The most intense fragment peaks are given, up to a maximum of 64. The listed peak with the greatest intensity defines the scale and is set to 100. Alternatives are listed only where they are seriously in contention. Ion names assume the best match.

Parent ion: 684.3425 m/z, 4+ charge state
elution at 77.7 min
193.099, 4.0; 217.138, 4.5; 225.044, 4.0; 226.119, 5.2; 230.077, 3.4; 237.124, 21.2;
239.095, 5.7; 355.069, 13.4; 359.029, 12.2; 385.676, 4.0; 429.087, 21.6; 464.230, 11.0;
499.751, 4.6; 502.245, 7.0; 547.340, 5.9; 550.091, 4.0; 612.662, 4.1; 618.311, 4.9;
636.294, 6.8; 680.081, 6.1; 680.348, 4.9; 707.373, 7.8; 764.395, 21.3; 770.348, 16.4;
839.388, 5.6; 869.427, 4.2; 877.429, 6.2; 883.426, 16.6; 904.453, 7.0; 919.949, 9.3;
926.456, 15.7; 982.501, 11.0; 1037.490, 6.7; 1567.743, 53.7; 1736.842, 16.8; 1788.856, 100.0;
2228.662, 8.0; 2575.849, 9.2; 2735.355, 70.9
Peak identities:
- 547.34: y4
- 707.37: y5
- 764.40: y6
- 464.23: y7^2+
- 499.75: y8^2+
- 1567.74: y13
- 926.46: y16^2+
- 869.43: y22^3+
- 770.35: b6
- 385.68: b6^2+
- 883.43: b7
- 982.50: b8
- 1736.84: b15
- 904.45: b16^2+
- 680.08: precursor-NH3^4+
Putative peptide: KPDNWEIVGKPQSQEAYGC[+57.0215]MLRK, 90%
Modifications: carbamidomethylation on C19; Calculated monoisotopic mass: 2733.3367 Da; Precursor error: +1.5 ppm; Explained intensity: 37%; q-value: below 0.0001

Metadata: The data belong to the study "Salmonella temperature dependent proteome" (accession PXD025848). Species of origin: Salmonella enterica subsp. enterica serovar Typhimurium str. 14028S. The study examines how Salmonella Typhimurium adapts its proteome to growth outside the host, combining nutrient-rich (LB) or minimal (PCN) medium with growth temperatures from 8 °C to 37 °C. Whole-cell lysates of wild-type cultures at late-log phase were analysed by label-free quantification, with three biological replicates per condition. Each lower temperature was compared with 37 °C in the same medium. Protein digestion was performed with trypsin. The experiment used Q Exactive as its mass spectrometer.